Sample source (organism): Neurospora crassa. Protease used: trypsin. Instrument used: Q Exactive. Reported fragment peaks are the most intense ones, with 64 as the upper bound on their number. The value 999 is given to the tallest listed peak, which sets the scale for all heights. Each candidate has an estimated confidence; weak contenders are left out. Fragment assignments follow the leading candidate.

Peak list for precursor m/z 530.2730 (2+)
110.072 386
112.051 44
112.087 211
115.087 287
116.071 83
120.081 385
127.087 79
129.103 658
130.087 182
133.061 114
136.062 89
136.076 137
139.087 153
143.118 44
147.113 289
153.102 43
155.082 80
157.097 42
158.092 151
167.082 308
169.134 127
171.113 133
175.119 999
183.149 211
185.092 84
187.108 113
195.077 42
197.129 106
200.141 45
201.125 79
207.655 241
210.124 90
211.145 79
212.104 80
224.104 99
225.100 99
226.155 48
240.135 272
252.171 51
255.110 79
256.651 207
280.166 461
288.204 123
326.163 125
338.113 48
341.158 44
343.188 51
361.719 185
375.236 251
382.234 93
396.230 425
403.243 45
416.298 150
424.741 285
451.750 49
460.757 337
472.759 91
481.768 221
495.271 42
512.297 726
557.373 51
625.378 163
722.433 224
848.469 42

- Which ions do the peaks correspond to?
  175.119 -> y1 +R | 288.204 -> y2 +I | 375.236 -> y3 +S | 512.297 -> y4 +H | 256.651 -> y4^2 | 625.378 -> y5 +I | 722.433 -> y6 +P | 361.719 -> y6^2 | 171.113 -> b2 +LG | 338.113 -> b3 +S(+79.97) | 158.092 -> y1-17 | 495.271 -> y4-17 | 396.230 -> y7-98^2 | 848.469 -> y8-98 | 424.741 -> y8-98^2 | 153.102 -> b2-18 | 240.135 -> b3-98 | 143.118 -> a2 | 183.149 -> internal-PI-28 | 201.125 -> internal-SI | 211.145 -> internal-PI | 225.100 -> internal-HS | 110.072 -> immonium H | 112.087 -> immonium R-17

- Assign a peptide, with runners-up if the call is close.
  LGS(+79.97)PIHSIR
Assignment confidence: 0.99
Other candidates: none close

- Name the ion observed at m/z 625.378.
  What appears at m/z 625.378 is y5, namely the last 5 residues (IHSIR), charge 1+.

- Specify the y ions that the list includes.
  y1, y2, y3, y4, y5 and y6.

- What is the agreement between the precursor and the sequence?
  The m/z should be 530.2710 in theory, so the error is +3.8 ppm.